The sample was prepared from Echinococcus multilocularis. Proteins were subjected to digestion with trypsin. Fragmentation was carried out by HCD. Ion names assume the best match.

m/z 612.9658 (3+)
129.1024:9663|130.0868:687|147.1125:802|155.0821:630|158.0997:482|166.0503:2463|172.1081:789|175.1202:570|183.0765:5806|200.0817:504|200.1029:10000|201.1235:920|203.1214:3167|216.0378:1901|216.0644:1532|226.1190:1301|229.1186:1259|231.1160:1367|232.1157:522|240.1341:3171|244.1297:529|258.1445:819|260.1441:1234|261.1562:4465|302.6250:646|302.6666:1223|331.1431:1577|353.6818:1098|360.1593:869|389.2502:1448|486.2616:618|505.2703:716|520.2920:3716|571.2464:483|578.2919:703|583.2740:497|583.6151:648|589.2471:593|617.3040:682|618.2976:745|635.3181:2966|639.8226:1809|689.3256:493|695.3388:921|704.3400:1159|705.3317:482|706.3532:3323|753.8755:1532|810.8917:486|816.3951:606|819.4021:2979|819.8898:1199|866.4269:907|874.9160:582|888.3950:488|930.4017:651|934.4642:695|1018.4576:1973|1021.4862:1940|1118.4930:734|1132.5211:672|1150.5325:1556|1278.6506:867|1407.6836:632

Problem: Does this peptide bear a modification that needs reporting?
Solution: Nope.

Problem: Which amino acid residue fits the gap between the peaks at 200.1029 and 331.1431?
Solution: The peaks are 131.0402 apart, matching methionine (M) with residue mass 131.0405.

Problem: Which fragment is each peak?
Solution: {"200.1029": "b2", "129.1024": "y1-H2O", "183.0765": "b2-NH3", "261.1562": "y2", "520.2920": "y4", "706.3532": "y6", "240.1341": "int. EK-H2O", "203.1214": "int. MV-CO", "819.4021": "y14^2", "635.3181": "y5", "1018.4576": "b9", "1021.4862": "y9", "639.8226": "y11^2", "331.1431": "b3", "1150.5325": "y10", "753.8755": "y13^2", "389.2502": "y3", "231.1160": "int. MV", "229.1186": "int. VE", "260.1441": "int. MK", "704.3400": "y12^2", "353.6818": "y6^2", "695.3388": "y12-H2O^2", "201.1235": "int. VE-CO", "360.1593": "int. MVE", "1278.6506": "y11", "258.1445": "int. EK", "147.1125": "y1", "172.1081": "a2", "618.2976": "y5-NH3", "934.4642": "y8", "130.0868": "y1-NH3", "617.3040": "y5-H2O", "1132.5211": "y10-H2O", "1407.6836": "y12", "816.3951": "b7", "874.9160": "y15-NH3^2", "244.1297": "y2-NH3", "689.3256": "y6-NH3", "810.8917": "y14-NH3^2"}

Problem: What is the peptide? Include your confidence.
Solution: AQMVEKESDLADMKNK
Probability: 0.99

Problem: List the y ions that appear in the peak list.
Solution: y1, y2, y3, y4, y5, y6, y8, y9, y10, y11, y12, y13 and y14.

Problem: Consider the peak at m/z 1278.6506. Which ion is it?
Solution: The peak at m/z 1278.6506 is the ion y11, which here means the last 11 residues (KESDLADMKNK), charge 1+.